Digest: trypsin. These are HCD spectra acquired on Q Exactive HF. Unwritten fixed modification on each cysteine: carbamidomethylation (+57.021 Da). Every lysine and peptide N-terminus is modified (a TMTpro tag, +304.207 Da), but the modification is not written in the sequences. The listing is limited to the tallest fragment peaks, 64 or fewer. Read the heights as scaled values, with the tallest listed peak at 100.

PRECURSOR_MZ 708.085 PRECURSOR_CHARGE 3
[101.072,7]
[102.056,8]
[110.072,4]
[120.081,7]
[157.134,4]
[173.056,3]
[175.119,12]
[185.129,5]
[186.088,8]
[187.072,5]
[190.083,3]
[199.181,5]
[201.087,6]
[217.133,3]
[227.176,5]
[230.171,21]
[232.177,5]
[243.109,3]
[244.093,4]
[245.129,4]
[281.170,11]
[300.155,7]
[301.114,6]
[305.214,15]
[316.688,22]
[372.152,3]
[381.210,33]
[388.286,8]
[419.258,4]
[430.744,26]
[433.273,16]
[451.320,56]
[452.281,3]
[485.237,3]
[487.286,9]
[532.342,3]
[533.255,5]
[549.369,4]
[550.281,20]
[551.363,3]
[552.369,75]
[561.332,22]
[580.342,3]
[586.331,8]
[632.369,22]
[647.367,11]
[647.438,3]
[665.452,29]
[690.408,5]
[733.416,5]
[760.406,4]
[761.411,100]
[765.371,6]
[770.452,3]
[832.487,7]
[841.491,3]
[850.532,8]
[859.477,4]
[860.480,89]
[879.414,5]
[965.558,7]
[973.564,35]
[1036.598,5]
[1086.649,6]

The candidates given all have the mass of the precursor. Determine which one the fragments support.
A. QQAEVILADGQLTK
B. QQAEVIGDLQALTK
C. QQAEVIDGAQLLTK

Option A.

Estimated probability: 0.99
Fragment assignments: 101.072 (Imm-Q), 102.056 (Imm-E), 157.134 (internal LA-CO), 173.056 (internal DG), 185.129 (internal LA), 186.088 (internal GQ), 187.072 (internal AD), 199.181 (internal IL-CO), 201.087 (internal AE), 227.176 (internal IL), 244.093 (internal ADG), 300.155 (internal AEV), 301.114 (internal DGQ), 305.214 (intact tag), 372.152 (internal ADGQ), 433.273 (b1), 451.320 (y1), 552.369 (y2), 561.332 (b2), 632.369 (b3), 647.438 (y3-H2O), 665.452 (y3), 733.416 (a4), 761.411 (b4), 832.487 (a5), 850.532 (y5), 860.480 (b5), 965.558 (y6), 973.564 (b6), 1036.598 (y7), 1086.649 (b7)